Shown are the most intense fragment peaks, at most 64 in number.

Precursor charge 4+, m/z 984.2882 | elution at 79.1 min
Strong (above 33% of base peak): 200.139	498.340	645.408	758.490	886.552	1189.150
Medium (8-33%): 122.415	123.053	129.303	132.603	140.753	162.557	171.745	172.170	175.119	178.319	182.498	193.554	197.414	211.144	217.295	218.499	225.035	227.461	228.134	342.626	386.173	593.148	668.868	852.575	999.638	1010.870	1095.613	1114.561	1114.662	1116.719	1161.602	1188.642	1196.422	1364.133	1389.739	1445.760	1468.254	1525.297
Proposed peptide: NISDDLRALDKLIVKPNAVNGELSEDDIQLFPLLR 0.90
Mods: none | Elemental formula: C174H289N47O56 | Mass error: +0.7 ppm | Matched intensity: 55% | Backbone bonds with an ion: 11 of 34 | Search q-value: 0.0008 | Protein: Glutaredoxin 2 (grxB, P0AC61) | Organism: Escherichia coli | Measured neutral mass: 3933.124 Da | Stretches of unproven order: N1-I2, S3-N20, G21-E22, S24-D26, P32-L34
Assignments:
y1	175.119
a2	200.139
internal PL	211.144
b2	228.134
y4	498.340
y5	645.408
b12-H2O++	668.868
y6	758.490
y7	886.552
y8	999.638
b20++	1095.613
y9	1114.662
b22++	1188.642
y12	1445.760
b27++	1468.254

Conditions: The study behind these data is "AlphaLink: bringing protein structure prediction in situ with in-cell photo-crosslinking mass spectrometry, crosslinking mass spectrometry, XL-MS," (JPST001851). The sample is from Escherichia coli. For digestion, trypsin was used. Instrument of acquisition: Orbitrap Fusion Lumos.